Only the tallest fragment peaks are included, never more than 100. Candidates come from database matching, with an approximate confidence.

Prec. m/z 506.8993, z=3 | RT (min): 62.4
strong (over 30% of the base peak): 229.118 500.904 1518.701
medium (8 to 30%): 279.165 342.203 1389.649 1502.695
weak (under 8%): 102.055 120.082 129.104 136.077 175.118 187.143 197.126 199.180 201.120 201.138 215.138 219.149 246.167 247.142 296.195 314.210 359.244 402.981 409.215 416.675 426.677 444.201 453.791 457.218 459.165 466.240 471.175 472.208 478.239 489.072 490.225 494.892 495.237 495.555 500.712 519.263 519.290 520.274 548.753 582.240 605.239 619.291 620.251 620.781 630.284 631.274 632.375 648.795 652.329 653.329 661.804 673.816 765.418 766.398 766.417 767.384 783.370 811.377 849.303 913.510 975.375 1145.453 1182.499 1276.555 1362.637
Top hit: no confident match
Neutral mass: 1517.676 Da

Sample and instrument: Species listed for the study: Pan troglodytes and Pongo pygmaeus. Sample details: material: sperm cells. The protease here was trypsin. Spectra were acquired on Orbitrap Fusion.